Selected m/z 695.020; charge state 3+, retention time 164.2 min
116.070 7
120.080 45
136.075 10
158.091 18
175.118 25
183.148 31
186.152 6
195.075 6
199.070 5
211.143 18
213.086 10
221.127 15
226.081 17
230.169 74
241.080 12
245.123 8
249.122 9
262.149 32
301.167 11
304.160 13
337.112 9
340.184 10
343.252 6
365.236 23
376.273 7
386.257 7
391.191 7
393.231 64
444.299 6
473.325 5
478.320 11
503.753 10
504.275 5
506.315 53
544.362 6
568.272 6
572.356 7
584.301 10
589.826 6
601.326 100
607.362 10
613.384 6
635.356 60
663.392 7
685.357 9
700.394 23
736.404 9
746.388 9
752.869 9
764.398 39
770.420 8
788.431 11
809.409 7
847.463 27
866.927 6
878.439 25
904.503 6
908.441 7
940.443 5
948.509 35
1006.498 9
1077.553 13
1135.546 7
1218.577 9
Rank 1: (tmt)-YLEENQETFVPLESR
Estimated probability: 99%
Formula: C90[13C]4H144N21[15N]O31
Bond coverage: 14 of 14
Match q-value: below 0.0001
From protein: Nestin (Nes, P21263)
Residues: 882-896
Peaks accounted for: 120.080 [imm F]; 136.075 [imm Y]; 158.091 [y1-NH3]; 175.118 [y1]; 183.148 [PL-CO internal]; 211.143 [PL internal]; 221.127 [TF-CO internal]; 230.169 [intact tag]; 245.123 [y2-NH3]; 249.122 [TF internal]; 262.149 [y2]; 301.167 [y5++]; 340.184 [PLE internal]; 365.236 [a1]; 391.191 [y3]; 393.231 [b1]; 478.320 [a2]; 504.275 [y4]; 506.315 [b2]; 584.301 [y5-NH3]; 601.326 [y5]; 607.362 [a3]; 635.356 [b3]; 700.394 [y6]; 736.404 [a4]; 746.388 [b4-H2O]; 764.398 [b4]; 847.463 [y7]; 878.439 [b5]; 948.509 [y8]; 1006.498 [b6]; 1077.553 [y9]; 1135.546 [b7]; 1218.577 [b8-H2O]

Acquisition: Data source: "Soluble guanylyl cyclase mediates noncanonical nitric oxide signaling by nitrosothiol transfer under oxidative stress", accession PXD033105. Organisms in this study: Mus musculus and Rattus norvegicus. Protease for the digest: trypsin. The mass spectrometer was Q Exactive HF.